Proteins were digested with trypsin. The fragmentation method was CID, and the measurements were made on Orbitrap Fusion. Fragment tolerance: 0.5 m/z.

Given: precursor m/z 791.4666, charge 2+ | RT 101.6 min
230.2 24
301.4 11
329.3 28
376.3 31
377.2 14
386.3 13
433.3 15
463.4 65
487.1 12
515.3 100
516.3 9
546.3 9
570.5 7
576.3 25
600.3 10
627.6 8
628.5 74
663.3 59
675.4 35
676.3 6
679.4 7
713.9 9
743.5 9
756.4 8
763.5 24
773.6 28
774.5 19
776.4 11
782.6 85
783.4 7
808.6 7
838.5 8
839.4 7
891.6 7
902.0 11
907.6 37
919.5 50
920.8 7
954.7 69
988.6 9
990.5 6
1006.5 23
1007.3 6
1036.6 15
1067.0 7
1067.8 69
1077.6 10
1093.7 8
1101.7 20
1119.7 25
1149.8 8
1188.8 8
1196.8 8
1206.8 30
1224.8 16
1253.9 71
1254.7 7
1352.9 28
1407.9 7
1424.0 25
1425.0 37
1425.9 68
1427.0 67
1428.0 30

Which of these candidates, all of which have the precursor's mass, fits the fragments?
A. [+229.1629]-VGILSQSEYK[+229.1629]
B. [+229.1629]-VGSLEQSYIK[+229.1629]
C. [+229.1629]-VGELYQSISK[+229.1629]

Answer: C
b and y ions that find a matching peak: 7 for A, 8 for B and 17 for C.

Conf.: 99%
Explained peaks: 515.3 b3, 782.6 parent-H2O++, 628.5 b4, 1253.9 y9, 954.7 y6, 1067.8 y7, 463.4 y2, 663.3 y4, 919.5 b6, 376.3 y1, 1206.8 b9, 329.3 b1, 773.6 b5-H2O or y5-H2O, 1119.7 b8, 576.3 y3, 763.5 a5, 1006.5 b7, 1101.7 b8-H2O, 386.3 b2, 301.4 a1, 600.3 a4, 988.6 b7-H2O, 516.3 b3 M+1, 1196.8 y8, 1188.8 b9-H2O, 627.6 y9++, 1254.7 y9 M+1, 891.6 a6, 1007.3 b7 M+1